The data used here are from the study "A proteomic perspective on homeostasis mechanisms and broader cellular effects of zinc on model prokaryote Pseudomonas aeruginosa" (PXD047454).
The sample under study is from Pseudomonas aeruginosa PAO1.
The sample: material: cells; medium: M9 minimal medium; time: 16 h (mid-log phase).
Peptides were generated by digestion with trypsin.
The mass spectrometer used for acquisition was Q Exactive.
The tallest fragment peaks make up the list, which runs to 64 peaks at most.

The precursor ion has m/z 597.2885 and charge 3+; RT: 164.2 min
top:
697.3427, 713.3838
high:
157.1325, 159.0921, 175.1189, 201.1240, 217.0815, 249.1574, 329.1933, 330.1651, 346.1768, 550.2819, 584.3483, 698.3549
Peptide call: DTLMC[Carbamidomethyl]SAQAVEAAIGPR (90%)
Modified residues: carbamidomethylation on C5
Molecular formula: C73H124N22O26S2
Theoretical neutral mass: 1788.8499 Da
Error: -3.5 ppm
From protein: UDP-4-amino-4-deoxy-L-arabinose--oxoglutarate aminotransferase (arnB, Q9HY65)
Residues: 106-122
Protein's organism: Pseudomonas aeruginosa
Observed mass: 1788.844 Da
Interpreted peaks: y1 = 175.1189, b2 = 217.0815, y3 = 329.1933, b3 = 330.1651, internal TLM = 346.1768, y6 = 584.3483, y7 = 713.3838